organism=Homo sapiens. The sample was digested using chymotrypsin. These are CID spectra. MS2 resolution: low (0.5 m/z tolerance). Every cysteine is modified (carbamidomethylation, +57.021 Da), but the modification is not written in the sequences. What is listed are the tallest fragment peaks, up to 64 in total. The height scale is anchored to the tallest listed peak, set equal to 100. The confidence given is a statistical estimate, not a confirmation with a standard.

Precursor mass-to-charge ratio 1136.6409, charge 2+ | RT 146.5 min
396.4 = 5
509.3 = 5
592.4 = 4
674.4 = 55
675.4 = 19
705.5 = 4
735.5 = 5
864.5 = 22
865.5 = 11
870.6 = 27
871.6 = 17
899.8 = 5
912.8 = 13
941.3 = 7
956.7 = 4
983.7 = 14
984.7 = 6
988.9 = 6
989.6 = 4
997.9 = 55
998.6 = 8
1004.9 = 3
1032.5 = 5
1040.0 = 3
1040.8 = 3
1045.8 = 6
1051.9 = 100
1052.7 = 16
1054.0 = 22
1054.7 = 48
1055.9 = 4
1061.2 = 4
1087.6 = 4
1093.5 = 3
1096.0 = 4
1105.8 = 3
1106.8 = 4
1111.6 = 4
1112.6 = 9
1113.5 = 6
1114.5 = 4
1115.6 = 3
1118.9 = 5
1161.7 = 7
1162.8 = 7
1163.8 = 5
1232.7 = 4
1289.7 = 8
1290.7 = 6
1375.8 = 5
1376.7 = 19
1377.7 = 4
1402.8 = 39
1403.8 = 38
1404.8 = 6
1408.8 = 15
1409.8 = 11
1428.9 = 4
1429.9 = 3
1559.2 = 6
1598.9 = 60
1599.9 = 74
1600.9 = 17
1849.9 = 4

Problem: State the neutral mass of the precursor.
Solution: A neutral mass of 2271.267 Da follows from (m/z − 1.00728) × 2.

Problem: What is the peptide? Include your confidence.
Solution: AVPRPTLEPAEQLPVPQGILF (almost certain, 99%)

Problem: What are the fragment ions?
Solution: 396.4 (a4); 674.4 (y6); 675.4 (y6 isotope); 735.5 (b7); 864.5 (b8); 865.5 (b8 isotope); 870.6 (y8); 871.6 (y8 isotope); 912.8 (b17^2+); 983.7 (y9); 984.7 (y9 isotope); 997.9 (b19^2+); 1032.5 (b10); 1051.9 (y19^2+); 1054.0 (b20^2+); 1111.6 (y10); 1161.7 (b11); 1289.7 (b12); 1290.7 (b12 isotope); 1402.8 (b13); 1403.8 (b13 isotope); 1408.8 (y13); 1409.8 (y13 isotope); 1598.9 (b15); 1599.9 (b15 isotope)

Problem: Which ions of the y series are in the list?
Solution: y6, y8, y9, y10, y13 and y19.

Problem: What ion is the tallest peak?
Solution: Peak at m/z 1051.9, assigned y19^2+: the last 19 residues (PRPTLEPAEQLPVPQGILF), charge 2+.

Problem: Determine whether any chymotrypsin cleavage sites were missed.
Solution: The chain stayed uncut after L7 and L20, which makes 2.

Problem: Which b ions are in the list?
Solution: b7, b8, b10, b11, b12, b13, b15, b17, b19 and b20.